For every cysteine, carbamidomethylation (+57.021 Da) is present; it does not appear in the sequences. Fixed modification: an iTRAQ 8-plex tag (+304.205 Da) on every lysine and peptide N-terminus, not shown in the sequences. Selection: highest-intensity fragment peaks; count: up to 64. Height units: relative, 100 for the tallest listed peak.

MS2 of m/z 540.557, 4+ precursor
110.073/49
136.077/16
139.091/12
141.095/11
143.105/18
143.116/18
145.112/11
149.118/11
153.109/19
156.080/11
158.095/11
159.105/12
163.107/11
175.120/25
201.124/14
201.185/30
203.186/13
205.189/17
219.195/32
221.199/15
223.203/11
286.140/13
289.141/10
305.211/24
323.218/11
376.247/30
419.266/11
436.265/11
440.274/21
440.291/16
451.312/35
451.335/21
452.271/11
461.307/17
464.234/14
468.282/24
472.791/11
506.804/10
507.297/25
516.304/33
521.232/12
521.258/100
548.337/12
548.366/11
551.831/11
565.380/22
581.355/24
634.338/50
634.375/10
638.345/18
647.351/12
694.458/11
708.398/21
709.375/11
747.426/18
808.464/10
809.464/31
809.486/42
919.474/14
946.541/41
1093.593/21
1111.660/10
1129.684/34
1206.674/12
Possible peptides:
#1 YLLDHFLSMGINK - 99%
Modifications: only the fixed ones
Molecular formula: C86[13C]14H159N23[15N]2O25S
Monoisotopic mass: 2158.2070 Da
Intensity explained: 28%
Bond coverage: 9 of 12
Organism: Felis catus
Observed mass: 2158.199 Da
Peak assignments: 451.312 (y1), 468.282 (b1), 581.355 (b2), 694.458 (b3), 809.464 (b4), 946.541 (b5), 1093.593 (b6), 1206.674 (b7), 647.351 (b8²⁺), 548.337 (y2-NH3), 638.345 (b8-H2O²⁺), 440.274 (a1), 110.073 (imm H), 136.077 (imm Y), 305.211 (intact tag)

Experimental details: Sample organism: Felis catus. Sample conditions: time: 7 days post-infection. The digesting enzyme was trypsin. Note that the instrument was TripleTOF 5600.